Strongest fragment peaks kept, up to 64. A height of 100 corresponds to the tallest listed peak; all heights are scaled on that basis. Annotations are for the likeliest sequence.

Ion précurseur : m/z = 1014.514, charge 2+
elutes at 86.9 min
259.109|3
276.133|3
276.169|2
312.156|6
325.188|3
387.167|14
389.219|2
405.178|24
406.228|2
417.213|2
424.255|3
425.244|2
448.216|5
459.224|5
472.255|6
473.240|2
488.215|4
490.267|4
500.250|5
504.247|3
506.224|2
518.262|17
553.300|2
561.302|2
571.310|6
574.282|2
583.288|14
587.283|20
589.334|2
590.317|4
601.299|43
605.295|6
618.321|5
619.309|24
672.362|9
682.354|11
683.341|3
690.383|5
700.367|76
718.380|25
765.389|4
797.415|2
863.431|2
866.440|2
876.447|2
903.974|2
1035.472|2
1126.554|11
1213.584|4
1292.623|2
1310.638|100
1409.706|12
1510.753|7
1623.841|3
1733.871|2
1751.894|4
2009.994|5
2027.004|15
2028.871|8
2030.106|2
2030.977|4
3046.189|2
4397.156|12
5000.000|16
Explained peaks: 259.109 b2-H2O | 276.169 y2 | 448.216 y4 | 561.302 y5 | 601.299 y6-NH3 | 618.321 y6 | 765.389 y7 | 866.440 y8 | 1126.554 y10 | 1213.584 y11 | 1292.623 y12-H2O | 1310.638 y12 | 1409.706 y13 | 1510.753 y14 | 1623.841 y15
Peptide matches:
1. EFKITVPSPYTFGIGDTR | 0.90
Chemical formula: C94H142N22O28
Calculated monoisotopic mass: 2027.0364 Da
Matched intensity: 34%
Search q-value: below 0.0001
Stretches of unproven order: E1-K3, P9-Y10, G15-D16, T17-R18

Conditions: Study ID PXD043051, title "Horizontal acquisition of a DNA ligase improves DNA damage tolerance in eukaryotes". Sample from Adineta vaga. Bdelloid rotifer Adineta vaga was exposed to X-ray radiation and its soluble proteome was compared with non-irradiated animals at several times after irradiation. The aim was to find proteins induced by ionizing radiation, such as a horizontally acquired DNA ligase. Experimental condition: material: whole animal soluble protein extract. The peptides result from digestion with trypsin. The mass spectrometer used for acquisition was timsTOF Pro.